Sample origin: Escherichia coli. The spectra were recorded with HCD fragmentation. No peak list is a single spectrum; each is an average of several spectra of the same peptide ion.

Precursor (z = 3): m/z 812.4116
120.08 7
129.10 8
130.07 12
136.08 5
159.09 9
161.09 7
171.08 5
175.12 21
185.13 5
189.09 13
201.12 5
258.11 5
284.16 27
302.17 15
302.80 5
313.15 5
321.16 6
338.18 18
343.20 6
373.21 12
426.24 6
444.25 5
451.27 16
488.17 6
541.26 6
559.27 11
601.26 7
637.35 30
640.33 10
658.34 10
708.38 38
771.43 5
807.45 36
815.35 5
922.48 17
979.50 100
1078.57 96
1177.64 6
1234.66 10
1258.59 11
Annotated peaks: [(136.08, "immonium Y"), (159.09, "immonium W"), (161.09, "a(2)"), (171.08, "b(2)-H2O"), (175.12, "y(1)"), (185.13, "int LA"), (189.09, "b(2)"), (201.12, "int SL"), (258.11, "int AAD"), (284.16, "b(3)-H2O"), (302.17, "b(3)"), (321.16, "y(2)-NH3"), (338.18, "y(2)"), (343.20, "int SLAA"), (373.21, "b(4)"), (426.24, "b(5)-H2O"), (444.25, "b(5)"), (451.27, "y(3)"), (541.26, "b(6)-H2O"), (559.27, "b(6)"), (637.35, "y(4)"), (640.33, "b(7)-H2O"), (658.34, "b(7)"), (708.38, "y(5)"), (771.43, "b(8)"), (807.45, "y(6)"), (922.48, "y(7)"), (979.50, "y(8)"), (1078.57, "y(9)"), (1177.64, "y(10)"), (1234.66, "y(11)"), (1258.59, "b(13)")]
Best hit: TSLAADVLDNSNGVVGDVAWLYR
Match confidence: 99%
Elemental formula: C107H167N29O36 | Calculated mass: 2434.2129 Da | Share of listed intensity explained: 91% | Bonds covered: 18 of 22